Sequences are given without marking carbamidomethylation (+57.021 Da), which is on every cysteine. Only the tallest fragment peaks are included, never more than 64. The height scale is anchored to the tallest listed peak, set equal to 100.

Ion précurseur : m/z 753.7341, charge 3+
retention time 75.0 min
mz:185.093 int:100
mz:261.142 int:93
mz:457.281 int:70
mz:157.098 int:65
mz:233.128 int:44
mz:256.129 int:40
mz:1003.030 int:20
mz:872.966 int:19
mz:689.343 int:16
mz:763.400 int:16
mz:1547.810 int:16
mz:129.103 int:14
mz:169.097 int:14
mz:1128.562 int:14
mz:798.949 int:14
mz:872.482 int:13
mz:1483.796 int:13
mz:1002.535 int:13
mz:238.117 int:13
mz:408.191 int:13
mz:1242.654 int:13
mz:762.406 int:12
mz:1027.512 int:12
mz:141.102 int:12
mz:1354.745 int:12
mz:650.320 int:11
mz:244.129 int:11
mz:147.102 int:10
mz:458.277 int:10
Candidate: SPAPYFLELLTHQTGFPVNK 99%
PTMs: none
Formula: C107H159N25O29
Calculated monoisotopic mass: 2258.1736 Da
Share of listed intensity explained: 69%
Bonds covered: 10 of 19
From protein: Oligopeptide ABC transporter, periplasmic oligopeptide-binding protein (BruAb2_0685, Q577U2)
Location: 159-178
Organism: Brucella abortus
Neutral mass: 2258.180 Da
Residues the ladder does not order: S1-P2, P4-Y5, H12-Q13, T14-F16, P17-K20
Peak assignments:
  185.093 b2
  457.281 y4
  157.098 a2
  256.129 b3
  1003.030 y17++ 13C
  763.400 int PYFLEL
  129.103 y1-H2O
  169.097 int PA
  1128.562 y10
  798.949 y14++
  872.482 y15++
  1483.796 y13
  1002.535 y17++
  238.117 b3-H2O
  408.191 int PYF
  762.406 y7
  1027.512 y9
  141.102 int PA-CO
  1354.745 y12
  650.320 int PYFLE
  244.129 y2-NH3

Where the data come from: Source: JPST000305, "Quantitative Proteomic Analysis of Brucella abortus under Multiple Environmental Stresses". Source species: Brucella abortus. The sample: strain: 104-M; material: cells. Digestion: trypsin. Recorded on Q Exactive.